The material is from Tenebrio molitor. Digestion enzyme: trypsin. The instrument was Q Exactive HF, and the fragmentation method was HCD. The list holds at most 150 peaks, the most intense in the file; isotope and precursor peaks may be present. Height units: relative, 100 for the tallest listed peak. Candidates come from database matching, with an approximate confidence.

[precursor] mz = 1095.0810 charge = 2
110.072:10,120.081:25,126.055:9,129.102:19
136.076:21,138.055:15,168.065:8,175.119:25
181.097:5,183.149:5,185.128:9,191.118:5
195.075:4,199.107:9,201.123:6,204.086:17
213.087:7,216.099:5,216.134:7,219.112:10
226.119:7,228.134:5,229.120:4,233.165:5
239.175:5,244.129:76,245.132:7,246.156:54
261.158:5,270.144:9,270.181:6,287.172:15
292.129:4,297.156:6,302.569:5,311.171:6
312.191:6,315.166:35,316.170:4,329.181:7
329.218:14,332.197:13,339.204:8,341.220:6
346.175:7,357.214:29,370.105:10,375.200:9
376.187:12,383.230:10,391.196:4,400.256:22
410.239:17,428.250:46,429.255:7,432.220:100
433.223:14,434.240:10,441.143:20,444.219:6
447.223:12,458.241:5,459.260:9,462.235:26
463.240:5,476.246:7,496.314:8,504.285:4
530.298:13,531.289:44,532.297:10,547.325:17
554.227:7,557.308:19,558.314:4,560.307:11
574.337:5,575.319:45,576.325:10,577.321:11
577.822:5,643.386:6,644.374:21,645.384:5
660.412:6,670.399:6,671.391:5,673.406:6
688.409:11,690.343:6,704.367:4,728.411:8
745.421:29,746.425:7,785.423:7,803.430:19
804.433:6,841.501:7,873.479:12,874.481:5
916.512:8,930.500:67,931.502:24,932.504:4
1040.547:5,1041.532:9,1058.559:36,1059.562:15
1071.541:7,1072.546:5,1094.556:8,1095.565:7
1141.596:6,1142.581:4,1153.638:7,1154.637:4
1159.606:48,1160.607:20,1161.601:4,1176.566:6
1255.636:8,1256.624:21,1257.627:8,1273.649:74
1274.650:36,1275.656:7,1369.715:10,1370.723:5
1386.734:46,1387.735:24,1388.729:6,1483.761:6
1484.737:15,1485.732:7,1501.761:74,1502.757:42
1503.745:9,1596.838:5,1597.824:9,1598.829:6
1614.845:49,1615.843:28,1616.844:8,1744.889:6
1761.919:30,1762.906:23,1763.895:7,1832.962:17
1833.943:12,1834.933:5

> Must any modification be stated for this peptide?
Negative.

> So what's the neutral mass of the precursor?
2188.147 Da, found by subtracting 1.00728 from the m/z and multiplying the difference by 2.

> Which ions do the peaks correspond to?
175.119: y1 +R; 246.156: y2 +A; 375.200: y3 +E; 432.220: y4 +G; 531.289: y5 +V; 644.374: y6 +L; 745.421: y7 +T; 873.479: y8 +Q; 930.500: y9 +G; 1058.559: y10 +Q; 1159.606: y11 +T; 1273.649: y12 +N; 1386.734: y13 +L; 1501.761: y14 +D; 1614.845: y15 +L; 1761.919: y16 +F; 1832.962: y17 +A; 244.129: b3 +SGV; 357.214: b4 +I; 428.250: b5 +A; 575.319: b6 +F; 688.409: b7 +L; 803.430: b8 +D; 916.512: b9 +L; 1040.547: y10-H2O; 1041.532: y10-NH3; 1141.596: y11-H2O; 1142.581: y11-NH3; 1255.636: y12-H2O; 1256.624: y12-NH3; 1369.715: y13-NH3; 1483.761: y14-H2O; 1484.737: y14-NH3; 1596.838: y15-H2O; 1597.824: y15-NH3; 1744.889: y16-NH3; 226.119: b3-H2O; 339.204: b4-H2O; 410.239: b5-H2O; 557.308: b6-H2O; 670.399: b7-H2O; 785.423: b8-H2O; 216.134: a3; 329.218: a4; 400.256: a5; 547.325: a6; 660.412: a7; 185.128: int IA; 191.118: int AF-CO; 201.123: int LD-CO; 216.099: int NT; 219.112: int AF; 228.134: int LN; 229.120: int LD; 233.165: int FL-CO; 261.158: int FL; 270.181: int GVI; 311.171: int LNT-H2O; 329.181: int LNT; 332.197: int IAF; 341.220: int GVIA; 376.187: int FLD; 447.223: int AFLD; 120.081: Imm-F; 245.132: b3 isotope; 429.255: b5 isotope; 433.223: y4 isotope; 532.297: y5 isotope; 558.314: b6-H2O isotope; 576.325: b6 isotope; 645.384: y6 isotope; 746.425: y7 isotope; 804.433: b8 isotope; 874.481: y8 isotope; 931.502: y9 isotope; 932.504: y9 2nd isotope; 1059.562: y10 isotope; 1160.607: y11 isotope; 1161.601: y11 2nd isotope; 1257.627: y12-NH3 isotope; 1274.650: y12 isotope; 1275.656: y12 2nd isotope; 1370.723: y13-NH3 isotope; 1387.735: y13 isotope; 1388.729: y13 2nd isotope; 1485.732: y14-NH3 isotope; 1502.757: y14 isotope; 1598.829: y15-NH3 isotope; 1615.843: y15 isotope; 1616.844: y15 2nd isotope

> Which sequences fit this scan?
{"SGVIAFLDLNTQGQTLVGEAR": "high"}

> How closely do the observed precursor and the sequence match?
The theoretical value, m/z 1095.0817, yields a relative error of -0.6 ppm.

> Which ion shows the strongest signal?
The ion at m/z 432.220 is y4, corresponding to the last 4 residues (GEAR), charge 1+.